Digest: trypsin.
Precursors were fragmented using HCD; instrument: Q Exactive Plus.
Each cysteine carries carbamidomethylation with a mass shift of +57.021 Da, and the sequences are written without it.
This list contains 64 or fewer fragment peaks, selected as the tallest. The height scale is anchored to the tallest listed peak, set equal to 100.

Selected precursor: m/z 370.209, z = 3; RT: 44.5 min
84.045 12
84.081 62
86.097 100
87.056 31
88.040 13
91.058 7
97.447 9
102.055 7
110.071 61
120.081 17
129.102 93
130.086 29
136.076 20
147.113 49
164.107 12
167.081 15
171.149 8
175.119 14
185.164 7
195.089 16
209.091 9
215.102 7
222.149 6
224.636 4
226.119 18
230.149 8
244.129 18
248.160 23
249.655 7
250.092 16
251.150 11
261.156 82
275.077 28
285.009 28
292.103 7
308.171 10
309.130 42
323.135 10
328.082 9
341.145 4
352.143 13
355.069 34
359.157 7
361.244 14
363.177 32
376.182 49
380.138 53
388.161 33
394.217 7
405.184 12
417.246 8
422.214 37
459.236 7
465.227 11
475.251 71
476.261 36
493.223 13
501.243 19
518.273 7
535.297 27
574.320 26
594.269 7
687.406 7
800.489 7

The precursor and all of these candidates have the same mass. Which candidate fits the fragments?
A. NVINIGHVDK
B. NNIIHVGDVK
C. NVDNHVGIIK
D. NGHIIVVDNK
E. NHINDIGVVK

Candidate D: NGHIIVVDNK.

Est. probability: 0.99
Peak assignments:
84.081 imm K-NH3
86.097 imm L/I
87.056 a1+
88.040 imm D
110.071 imm H
129.102 y1-H2O+
130.086 y1-NH3+
147.113 y1+
195.089 internal-GH
215.102 internal-VD
244.129 y2-NH3+
251.150 internal-HI
261.156 y2+
292.103 b3-NH3+
308.171 internal-GHI
309.130 b3+
359.157 y3-NH3+
376.182 y3+
394.217 a4+
405.184 b4-NH3+
422.214 b4+
475.251 y4+
518.273 b5-NH3+
535.297 b5+
574.320 y5+
687.406 y6+
800.489 y7+